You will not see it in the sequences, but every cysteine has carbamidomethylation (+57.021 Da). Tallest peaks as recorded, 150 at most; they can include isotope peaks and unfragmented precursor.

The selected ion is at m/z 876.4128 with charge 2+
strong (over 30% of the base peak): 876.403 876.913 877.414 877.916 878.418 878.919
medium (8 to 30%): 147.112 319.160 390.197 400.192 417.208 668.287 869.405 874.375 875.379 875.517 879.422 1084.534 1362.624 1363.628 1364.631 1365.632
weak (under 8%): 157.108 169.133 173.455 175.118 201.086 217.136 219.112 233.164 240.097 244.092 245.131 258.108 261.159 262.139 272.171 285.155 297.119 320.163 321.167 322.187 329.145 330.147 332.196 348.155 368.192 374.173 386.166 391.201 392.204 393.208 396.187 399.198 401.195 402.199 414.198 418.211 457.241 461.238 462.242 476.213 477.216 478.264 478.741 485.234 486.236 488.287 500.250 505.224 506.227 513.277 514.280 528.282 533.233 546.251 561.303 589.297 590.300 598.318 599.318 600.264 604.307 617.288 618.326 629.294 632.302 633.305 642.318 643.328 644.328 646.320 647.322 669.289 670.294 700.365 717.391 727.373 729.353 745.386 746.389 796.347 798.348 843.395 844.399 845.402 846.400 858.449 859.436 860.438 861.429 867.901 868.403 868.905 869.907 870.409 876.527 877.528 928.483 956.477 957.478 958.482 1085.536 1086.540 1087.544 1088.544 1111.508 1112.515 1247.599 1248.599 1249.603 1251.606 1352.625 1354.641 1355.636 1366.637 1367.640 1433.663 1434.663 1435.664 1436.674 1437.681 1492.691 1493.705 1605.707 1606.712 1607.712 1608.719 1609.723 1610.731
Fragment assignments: y1 147.112 | int(DAG) 244.092 | y2 262.139 | y3 319.160 | y3 iso1 320.163 | y4 390.197 | y4 iso1 391.201 | y4 iso2 392.204 | b3 400.192 | b3 iso1 401.195 | b3 iso2 402.199 | b8 2+ 478.741 | y5 505.224 | y5 iso1 506.227 | b4 513.277 | b5 642.318 | y6 668.287 | y6 iso1 669.289 | y6 iso2 670.294 | b6 729.353 | y7 796.347 | b7 843.395 | b7 iso1 844.399 | p-NH3 2+ 867.901 | p-NH3 2+ iso1 868.403 | p-NH3 2+ iso2 868.905 | p-NH3 2+ iso3 869.405 | a8 928.483 | b8 956.477 | b8 iso1 957.478 | b8 iso2 958.482 | b9 1084.534 | b9 iso1 1085.536 | b9 iso2 1086.540 | b9 iso3 1087.544 | b10 1247.599 | b10 iso1 1248.599 | b10 iso2 1249.603 | y12 1352.625 | b11 1362.624 | b11 iso1 1363.628 | b11 iso2 1364.631 | b11 iso3 1365.632 | b12 1433.663 | b12 iso1 1434.663 | b12 iso2 1435.664 | b12 iso3 1436.674 | b14 1605.707 | b14 iso1 1606.712 | b14 iso2 1607.712 | b14 iso3 1608.719
Candidate: RQDIESNLQYDAGDK
Conf.: confident
Alternative assignments: -
Molecular formula: C72H114N22O29; Cleavages seen: 12 of 14; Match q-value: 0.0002; Source protein: Glutamine--fructose-6-phosphate aminotransferase [isomerizing] (glmS, Q8XEG2); Measured neutral mass: 1750.811 Da

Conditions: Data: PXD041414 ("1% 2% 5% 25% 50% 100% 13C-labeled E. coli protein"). The biological material was derived from Escherichia coli. Experimental condition: material: cells; medium: M9 minimal medium with glucose; extract: TCA-acetone protein extract, FASP tryptic digest; treatment: 13C-glucose labelling; dose: 5% 13C atom abundance. The protease used was trypsin. Fragment spectra were generated by HCD and measured on Orbitrap Fusion.